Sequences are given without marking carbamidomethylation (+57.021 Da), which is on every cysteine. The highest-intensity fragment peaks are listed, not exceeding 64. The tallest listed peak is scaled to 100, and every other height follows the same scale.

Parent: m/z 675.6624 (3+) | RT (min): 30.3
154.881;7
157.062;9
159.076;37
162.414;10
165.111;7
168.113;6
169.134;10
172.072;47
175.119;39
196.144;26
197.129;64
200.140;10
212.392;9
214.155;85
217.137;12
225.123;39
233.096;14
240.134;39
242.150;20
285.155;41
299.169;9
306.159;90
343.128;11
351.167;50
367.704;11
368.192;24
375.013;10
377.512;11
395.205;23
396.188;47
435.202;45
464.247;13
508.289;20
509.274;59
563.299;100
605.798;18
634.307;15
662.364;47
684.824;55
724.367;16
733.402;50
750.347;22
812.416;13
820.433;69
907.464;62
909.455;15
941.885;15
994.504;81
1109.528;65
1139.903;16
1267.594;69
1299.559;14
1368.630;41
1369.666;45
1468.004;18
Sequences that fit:
#1 QLGNIMTGTDSSSAVKEMR - 99%
Modified residues: none
Mass error: -0.6 ppm
Cleavages seen: 16 of 18
Measured neutral mass: 2023.965 Da
Annotation:
internal TG	159.076
internal GN	172.072
y1	175.119
a2	214.155
b2-NH3	225.123
internal MT	233.096
b2	242.150
internal LGN	285.155
b3	299.169
y2	306.159
b4-H2O	395.205
b4-NH3	396.188
y3	435.202
b5-H2O	508.289
b5-NH3	509.274
y4	563.299
y11 2+	605.798
y12 2+	634.307
y5	662.364
y13 2+	684.824
y6	733.402
y14 2+	750.347
y7	820.433
y8	907.464
y9	994.504
y10	1109.528
y12	1267.594
y13	1368.630

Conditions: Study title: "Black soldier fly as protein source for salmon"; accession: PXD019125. Taxon: Salmo salar. Skin mucus soluble protein (20 µg in PBS, pH 8 with ammonium bicarbonate) digested with trypsin overnight; nanoLC (Ultimate 3000) coupled to Q Exactive LC-MS/MS; MaxQuant label-free (MaxLFQ) quantification against salmon proteome. The sample: material: skin mucus; time: 7 weeks of feeding. For digestion, trypsin was used. Which instrument and fragmentation? Q Exactive and HCD.